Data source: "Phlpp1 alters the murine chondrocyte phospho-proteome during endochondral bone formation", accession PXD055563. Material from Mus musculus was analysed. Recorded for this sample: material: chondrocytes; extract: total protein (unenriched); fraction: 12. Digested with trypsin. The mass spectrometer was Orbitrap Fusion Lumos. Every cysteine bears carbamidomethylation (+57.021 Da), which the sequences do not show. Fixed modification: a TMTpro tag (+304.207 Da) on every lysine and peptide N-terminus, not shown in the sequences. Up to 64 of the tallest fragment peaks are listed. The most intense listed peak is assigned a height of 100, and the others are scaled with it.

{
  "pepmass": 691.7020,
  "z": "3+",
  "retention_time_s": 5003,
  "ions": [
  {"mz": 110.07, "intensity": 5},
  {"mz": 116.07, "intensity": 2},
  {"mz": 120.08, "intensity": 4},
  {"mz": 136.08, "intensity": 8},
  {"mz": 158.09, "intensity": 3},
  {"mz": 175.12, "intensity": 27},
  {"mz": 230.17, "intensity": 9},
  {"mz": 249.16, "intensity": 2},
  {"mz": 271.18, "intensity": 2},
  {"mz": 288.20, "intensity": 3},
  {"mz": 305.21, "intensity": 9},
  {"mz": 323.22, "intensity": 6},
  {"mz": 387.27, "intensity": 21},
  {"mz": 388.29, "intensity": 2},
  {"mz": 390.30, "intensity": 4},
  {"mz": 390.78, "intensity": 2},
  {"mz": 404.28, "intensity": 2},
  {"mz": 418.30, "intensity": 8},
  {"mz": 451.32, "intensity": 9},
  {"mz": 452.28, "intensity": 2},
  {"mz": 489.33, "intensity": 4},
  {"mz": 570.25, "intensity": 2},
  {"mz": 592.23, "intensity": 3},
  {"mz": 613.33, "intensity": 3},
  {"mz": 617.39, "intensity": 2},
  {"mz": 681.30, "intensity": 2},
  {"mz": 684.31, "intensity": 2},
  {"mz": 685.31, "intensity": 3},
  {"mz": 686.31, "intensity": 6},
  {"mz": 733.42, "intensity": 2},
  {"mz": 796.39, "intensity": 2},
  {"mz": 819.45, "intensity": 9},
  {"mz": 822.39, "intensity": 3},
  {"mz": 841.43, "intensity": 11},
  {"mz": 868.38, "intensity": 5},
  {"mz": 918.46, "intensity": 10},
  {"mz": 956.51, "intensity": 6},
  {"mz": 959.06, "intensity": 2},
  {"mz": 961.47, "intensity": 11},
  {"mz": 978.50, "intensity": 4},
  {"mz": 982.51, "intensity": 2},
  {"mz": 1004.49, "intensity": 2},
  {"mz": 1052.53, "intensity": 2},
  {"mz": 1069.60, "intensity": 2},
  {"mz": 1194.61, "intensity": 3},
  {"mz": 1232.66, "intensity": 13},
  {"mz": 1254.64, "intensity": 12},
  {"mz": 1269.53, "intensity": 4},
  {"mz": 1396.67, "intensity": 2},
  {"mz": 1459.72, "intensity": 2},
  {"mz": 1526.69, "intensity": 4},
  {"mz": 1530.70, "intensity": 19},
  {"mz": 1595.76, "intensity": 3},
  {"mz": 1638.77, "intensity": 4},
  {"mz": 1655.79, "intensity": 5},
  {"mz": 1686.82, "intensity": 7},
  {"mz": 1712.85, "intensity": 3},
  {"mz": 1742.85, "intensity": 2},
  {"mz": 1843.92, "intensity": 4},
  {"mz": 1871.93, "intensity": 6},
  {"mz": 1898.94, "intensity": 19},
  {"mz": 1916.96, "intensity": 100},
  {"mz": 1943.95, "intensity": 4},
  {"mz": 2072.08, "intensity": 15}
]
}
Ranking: {"IAQSDYIPTQQDVLR and a sodium ion in place of a proton (+21.982 Da), position not fixed by the fragments": "90%"}
Protein's organism: Mus musculus
Labelled peaks: imm(Y) (136.08) | y1-17 (158.09) | y1 (175.12) | y2-17 (271.18) | y2 (288.20) | whole tag (305.21) | y3 (387.27) | a1 (390.30) | b1 (418.30) | b2 (489.33) | int(PTQQD) (570.25) | y5-17 (613.33) | b3 (617.39) | b5 (841.43) | y8 (956.51) | b6 (1004.49) | y9 (1069.60) | y10 (1232.66) | y14-17 (1638.77) | y14 (1655.79) | b12 (1686.82)